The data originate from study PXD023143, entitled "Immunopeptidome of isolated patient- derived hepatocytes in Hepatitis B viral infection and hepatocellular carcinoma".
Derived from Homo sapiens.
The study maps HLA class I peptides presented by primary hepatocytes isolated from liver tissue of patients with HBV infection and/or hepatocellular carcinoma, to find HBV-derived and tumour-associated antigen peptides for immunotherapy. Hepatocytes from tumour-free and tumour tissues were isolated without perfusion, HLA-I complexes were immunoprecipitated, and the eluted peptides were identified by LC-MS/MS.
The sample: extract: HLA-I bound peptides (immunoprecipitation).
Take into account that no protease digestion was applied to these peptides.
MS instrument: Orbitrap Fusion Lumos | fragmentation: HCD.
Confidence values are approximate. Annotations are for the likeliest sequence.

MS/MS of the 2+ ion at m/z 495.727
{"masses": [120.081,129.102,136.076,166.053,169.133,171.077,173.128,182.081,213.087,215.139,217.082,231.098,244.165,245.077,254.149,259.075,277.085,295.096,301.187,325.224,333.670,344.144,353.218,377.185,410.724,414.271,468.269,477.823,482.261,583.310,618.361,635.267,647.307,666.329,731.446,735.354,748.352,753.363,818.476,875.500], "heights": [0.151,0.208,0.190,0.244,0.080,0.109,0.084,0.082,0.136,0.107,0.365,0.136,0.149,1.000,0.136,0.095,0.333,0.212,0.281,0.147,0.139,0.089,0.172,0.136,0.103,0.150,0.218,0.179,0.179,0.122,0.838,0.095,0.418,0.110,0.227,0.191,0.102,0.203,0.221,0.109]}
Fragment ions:
166.05 → y1
295.10 → y2
647.31 → y6
245.08 → b2
344.14 → b3
231.10 → y2-CH4SO
277.09 → y2-H2O
583.31 → y6-CH4SO
217.08 → a2
254.15 → internal-PVG
353.22 → internal-VPVG
482.26 → internal-PVGVE
Shortlist:
* DEVPVGVEM[+15.9949] 0.99
Formula: C41H67N9O17S
Calculated mass: 989.4376 Da
Intensity explained: 41%
Cleavages seen: 4 of 8
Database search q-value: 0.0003
Protein's organism: Homo sapiens
Precursor neutral mass: 989.439 Da
Stretches of unproven order: D1-E2, P4-V7